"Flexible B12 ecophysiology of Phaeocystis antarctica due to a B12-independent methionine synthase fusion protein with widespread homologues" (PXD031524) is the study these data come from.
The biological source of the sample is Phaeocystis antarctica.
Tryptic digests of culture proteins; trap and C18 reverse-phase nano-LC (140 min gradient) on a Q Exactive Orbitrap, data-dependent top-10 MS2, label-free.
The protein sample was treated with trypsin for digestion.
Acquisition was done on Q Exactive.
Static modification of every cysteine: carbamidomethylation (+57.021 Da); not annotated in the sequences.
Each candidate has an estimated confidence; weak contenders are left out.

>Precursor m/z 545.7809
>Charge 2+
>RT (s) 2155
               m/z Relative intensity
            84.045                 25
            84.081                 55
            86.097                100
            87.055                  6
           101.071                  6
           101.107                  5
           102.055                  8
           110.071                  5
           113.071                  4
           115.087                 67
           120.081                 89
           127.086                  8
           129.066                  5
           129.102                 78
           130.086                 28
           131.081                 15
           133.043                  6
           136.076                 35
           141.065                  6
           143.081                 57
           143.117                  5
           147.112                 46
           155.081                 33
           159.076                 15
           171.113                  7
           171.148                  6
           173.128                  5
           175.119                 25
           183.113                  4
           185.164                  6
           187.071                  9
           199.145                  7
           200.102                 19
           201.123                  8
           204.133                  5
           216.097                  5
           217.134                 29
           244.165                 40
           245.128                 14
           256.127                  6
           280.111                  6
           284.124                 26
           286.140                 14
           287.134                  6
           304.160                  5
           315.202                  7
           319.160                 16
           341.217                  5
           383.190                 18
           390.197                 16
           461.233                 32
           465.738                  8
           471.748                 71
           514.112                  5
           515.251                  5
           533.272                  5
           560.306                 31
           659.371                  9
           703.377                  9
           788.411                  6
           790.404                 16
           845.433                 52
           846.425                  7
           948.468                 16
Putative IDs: {"AAGTSGLW[+31.9898]APK": 0.90}
Modifications: dioxidation on W8
Molecular formula: C48H75N13O16
Monoisotopic mass: 1089.5455 Da
Precursor error: +1.6 ppm
Bond coverage: 8 of 10
From protein: Uncharacterized protein (PANT1444_LOCUS8826, A0A7S0HJ62)
Protein positions: 145-155
Precursor neutral mass: 1089.547 Da
Order not shown by the fragments: G6-L7
Assigned peaks: 147.112 = y1+, 244.165 = y2+, 315.202 = y3+, 533.272 = y4+, 703.377 = y6+, 790.404 = y7+, 948.468 = y9+, 143.081 = b2+, 200.102 = b3+, 129.102 = y1-H2O+, 130.086 = y1-NH3+, 465.738 = y9-H2O++, 115.087 = a2+, 84.081 = imm. K-NH3, 86.097 = imm. L/I, 101.107 = imm. K
Probably mixed in: FPGEVVAAGDK (2+), giving 245.128 = b2+, 319.160 = y3+, 390.197 = y4+, 461.233 = y5+, 560.306 = y6+, 659.371 = y7+, 788.411 = y8+, 845.433 = y9+